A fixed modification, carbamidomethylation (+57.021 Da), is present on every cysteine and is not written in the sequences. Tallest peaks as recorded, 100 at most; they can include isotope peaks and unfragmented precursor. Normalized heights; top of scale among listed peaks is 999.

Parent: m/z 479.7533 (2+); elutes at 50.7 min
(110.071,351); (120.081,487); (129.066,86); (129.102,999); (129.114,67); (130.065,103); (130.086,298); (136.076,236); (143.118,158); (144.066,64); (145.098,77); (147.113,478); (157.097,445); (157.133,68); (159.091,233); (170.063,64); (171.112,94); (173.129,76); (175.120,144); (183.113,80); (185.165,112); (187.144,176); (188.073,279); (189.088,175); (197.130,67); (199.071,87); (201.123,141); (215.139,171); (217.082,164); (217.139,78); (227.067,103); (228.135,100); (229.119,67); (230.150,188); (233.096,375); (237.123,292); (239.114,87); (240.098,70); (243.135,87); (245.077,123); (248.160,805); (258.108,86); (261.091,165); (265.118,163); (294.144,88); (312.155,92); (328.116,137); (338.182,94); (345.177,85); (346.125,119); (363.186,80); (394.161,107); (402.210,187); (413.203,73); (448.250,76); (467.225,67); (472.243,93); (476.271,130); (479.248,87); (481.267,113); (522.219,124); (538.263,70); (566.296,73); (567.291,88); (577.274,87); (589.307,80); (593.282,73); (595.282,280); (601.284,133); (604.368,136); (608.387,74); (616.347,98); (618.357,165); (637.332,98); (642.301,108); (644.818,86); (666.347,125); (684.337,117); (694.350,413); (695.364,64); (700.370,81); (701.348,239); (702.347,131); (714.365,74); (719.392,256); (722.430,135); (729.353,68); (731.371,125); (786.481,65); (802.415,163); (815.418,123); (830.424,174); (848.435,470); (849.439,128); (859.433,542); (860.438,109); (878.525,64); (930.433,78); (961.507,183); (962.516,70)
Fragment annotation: y3+ 402.210, y5+ 616.347, y6+ 731.371, y7+ 802.415, y8+ 859.433, b2+ 157.097, b3+ 228.135, b7+ 694.350, a2+ 129.102, int. THV 338.182, int. DLTH 467.225, H immonium 110.071, F immonium 120.081, y8+ isotope 860.438
Suggested sequence: VGADLTHVF, probability 99%
PTMs: none; Elemental formula: C44H67N11O13; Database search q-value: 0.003; Protein's organism: Mus musculus; Neutral mass: 957.492 Da; Termini: one end was not made by the enzyme; Residues the ladder does not order: L5-T6, V8-F9

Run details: Organisms in this study: Homo sapiens and Mus musculus. Recorded for this sample: strain: C57BL/6; material: cerebellum; genotype: Sacs knockout; extract: whole tissue lysate (8 M urea); method: Orbitrap Exploris 480. The digestion used trypsin. Ions fragmented via HCD.